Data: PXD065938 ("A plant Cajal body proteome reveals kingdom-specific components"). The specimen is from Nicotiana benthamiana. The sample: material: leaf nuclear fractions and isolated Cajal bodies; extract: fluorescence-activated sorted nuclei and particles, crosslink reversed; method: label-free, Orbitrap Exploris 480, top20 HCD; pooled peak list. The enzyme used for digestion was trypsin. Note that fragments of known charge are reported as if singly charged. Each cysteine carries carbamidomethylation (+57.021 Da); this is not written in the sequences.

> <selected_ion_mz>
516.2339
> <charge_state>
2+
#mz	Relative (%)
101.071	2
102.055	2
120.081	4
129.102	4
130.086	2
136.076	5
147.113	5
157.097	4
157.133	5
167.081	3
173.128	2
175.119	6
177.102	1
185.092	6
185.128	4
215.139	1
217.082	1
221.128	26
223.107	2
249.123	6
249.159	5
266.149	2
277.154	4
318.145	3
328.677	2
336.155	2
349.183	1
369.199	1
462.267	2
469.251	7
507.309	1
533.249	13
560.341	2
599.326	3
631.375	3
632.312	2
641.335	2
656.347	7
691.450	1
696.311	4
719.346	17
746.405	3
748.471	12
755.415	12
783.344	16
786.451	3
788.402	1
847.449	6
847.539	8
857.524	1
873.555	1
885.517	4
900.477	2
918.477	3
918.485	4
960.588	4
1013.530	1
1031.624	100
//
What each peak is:
120.081,imm F
136.076,imm Y
175.119,y_1
221.128,a_2
249.123,b_2
318.145,b_3-H2O
336.155,b_3
469.251,y_4-CH4SO
533.249,y_4
632.312,y_5-CH4SO
696.311,y_5
719.346,y_6-CH4SO
783.344,y_6
Ranking:
1) TFSYPNM(ox)R, 0.99
PTMs: oxidation on M7; Chemical formula: C45H66N12O14S; Backbone bonds with an ion: 4 of 7; Observed mass: 1030.453 Da